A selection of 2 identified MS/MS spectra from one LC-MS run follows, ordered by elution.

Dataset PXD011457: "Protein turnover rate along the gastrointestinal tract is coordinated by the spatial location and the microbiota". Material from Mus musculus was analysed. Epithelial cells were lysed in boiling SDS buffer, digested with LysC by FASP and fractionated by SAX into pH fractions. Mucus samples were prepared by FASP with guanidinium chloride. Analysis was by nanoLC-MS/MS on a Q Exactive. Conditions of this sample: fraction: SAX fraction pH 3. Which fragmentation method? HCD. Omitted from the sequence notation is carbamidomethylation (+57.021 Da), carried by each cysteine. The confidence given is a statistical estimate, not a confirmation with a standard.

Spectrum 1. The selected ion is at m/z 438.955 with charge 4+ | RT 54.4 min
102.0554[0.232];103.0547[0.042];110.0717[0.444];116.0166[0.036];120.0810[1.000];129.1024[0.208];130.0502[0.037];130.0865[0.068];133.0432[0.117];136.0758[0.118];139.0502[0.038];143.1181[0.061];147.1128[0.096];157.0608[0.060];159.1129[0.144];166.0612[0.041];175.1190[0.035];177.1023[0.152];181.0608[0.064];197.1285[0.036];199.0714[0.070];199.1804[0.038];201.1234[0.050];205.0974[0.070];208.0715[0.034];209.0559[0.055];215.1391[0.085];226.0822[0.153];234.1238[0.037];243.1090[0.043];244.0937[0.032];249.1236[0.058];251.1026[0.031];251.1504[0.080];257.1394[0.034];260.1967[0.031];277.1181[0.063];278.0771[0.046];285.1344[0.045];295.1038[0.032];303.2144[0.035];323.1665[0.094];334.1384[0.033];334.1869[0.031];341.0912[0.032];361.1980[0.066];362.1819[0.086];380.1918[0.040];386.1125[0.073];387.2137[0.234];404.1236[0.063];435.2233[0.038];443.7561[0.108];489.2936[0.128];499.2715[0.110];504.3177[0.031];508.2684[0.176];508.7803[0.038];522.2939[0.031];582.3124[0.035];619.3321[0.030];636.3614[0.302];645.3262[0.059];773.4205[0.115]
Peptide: ENCEGFELHFWRK via the M+1 peak 99%
Monoisotopic mass: 1750.7886 Da
Bond coverage: 8 of 12
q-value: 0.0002
Observed mass: 1751.791 Da (M+1 peak)
Peak identities:
147.1128	y_1+
303.2144	y_2+
489.2936	y_3+
636.3614	y_4+
773.4205	y_5+
387.2137	y_5++
443.7561	y_6++
244.0937	b_2+
404.1236	b_3+
129.1024	y_1-H2O+
130.0865	y_1-NH3+
619.3321	y_4-NH3+
499.2715	y_7-H2O++
226.0822	b_2-H2O+
386.1125	b_3-H2O+
102.0554	a_1+
177.1023	int(GF-CO)
205.0974	int(GF)
249.1236	int(FE-CO)
251.1504	int(LH)
257.1394	int(HF-CO)
277.1181	int(FE)
285.1344	int(HF)
334.1384	int(EGF)
362.1819	int(ELH-H2O)
380.1918	int(ELH)
110.0717	H immonium
120.0810	F immonium
133.0432	C(cam) immonium

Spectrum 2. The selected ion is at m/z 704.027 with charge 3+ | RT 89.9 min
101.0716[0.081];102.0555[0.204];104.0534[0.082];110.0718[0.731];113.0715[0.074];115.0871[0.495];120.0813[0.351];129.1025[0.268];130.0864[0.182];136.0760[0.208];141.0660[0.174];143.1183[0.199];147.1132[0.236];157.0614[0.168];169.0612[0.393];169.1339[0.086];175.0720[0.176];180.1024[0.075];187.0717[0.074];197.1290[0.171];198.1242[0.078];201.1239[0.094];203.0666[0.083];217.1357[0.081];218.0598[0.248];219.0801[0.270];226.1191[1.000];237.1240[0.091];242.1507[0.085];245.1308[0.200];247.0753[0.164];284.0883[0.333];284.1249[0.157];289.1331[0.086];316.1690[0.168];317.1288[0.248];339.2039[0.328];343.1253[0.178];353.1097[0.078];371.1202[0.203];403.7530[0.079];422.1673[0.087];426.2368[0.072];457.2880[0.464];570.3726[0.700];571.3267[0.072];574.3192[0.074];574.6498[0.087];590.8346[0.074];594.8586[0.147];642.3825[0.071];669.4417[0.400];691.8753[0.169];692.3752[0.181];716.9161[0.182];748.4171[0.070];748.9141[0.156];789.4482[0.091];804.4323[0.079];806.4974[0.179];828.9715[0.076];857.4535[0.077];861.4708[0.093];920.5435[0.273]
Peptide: EGDSPQLMAIM(+15.99)NHVLGPRK via the M+1 peak 90%; EGDSPQLM(+15.99)AIMNHVLGPRK via the M+1 peak 10%
The doubt is over which residue is modified.
Monoisotopic mass: 2108.0507 Da
Bond coverage: 10 of 18
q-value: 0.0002
Observed mass: 2109.059 Da (M+1 peak)
Peak identities, assuming the first:
147.1132	y_1+
457.2880	y_4+
570.3726	y_5+
669.4417	y_6+
806.4974	y_7+
403.7530	y_7++
920.5435	y_8+
590.8346	y_10++
691.8753	y_12++
748.4171	y_13++
187.0717	b_2+
129.1025	y_1-H2O+
130.0864	y_1-NH3+
169.0612	b_2-H2O+
284.0883	b_3-H2O+
371.1202	b_4-H2O+
102.0555	a_1+
316.1690	int(LMA)
339.2039	int(PQL)
426.2368	int(SPQL)
101.0716	Q immonium
104.0534	M immonium
110.0718	H immonium
692.3752	y_12++ M+1
748.9141	y_13++ M+1